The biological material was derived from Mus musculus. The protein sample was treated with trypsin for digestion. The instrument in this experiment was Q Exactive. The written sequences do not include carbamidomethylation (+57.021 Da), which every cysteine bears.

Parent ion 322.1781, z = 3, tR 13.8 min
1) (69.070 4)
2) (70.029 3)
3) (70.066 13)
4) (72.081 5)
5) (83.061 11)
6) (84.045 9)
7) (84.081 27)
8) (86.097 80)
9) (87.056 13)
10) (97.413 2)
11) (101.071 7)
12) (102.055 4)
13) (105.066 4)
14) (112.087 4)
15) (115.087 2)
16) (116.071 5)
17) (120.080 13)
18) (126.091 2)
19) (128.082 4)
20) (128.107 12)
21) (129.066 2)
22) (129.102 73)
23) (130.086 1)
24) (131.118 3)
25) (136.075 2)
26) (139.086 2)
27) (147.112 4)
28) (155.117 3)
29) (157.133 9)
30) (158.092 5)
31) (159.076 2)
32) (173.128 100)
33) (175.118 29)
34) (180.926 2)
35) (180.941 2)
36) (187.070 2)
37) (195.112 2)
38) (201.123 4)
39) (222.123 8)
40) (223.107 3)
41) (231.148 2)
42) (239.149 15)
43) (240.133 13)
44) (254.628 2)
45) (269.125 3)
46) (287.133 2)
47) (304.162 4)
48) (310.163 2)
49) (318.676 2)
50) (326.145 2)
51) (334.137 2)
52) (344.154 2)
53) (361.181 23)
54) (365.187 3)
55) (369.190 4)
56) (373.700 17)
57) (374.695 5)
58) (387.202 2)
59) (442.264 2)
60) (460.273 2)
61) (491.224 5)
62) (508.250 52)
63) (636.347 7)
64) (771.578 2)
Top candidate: SIQKFGER
Certainty: 0.50
Lower-ranked matches: SLQKFGER (confidence 0.50)
The I/L forms fit the peaks equally well.
Precursor neutral mass: 963.512 Da
Annotation for the first candidate: {"a2": 173.13, "imm. L/I": 86.10, "y4": 508.25, "y1": 175.12, "imm. K-NH3": 84.08, "y3": 361.18, "y6-H2O^2+": 373.70, "imm. F": 120.08, "imm. E-H2O": 84.05, "imm. Q": 101.07, "y5": 636.35, "y4-NH3": 491.22, "y1-NH3": 158.09, "imm. R-NH3": 112.09, "b2": 201.12, "imm. E": 102.06, "y2": 304.16, "y3-NH3": 344.15, "int. GE": 187.07, "y2-NH3": 287.13, "int. FGE": 334.14, "y5-NH3^2+": 310.16, "int. GE-CO": 159.08, "y4^2+": 254.63, "y5^2+": 318.68}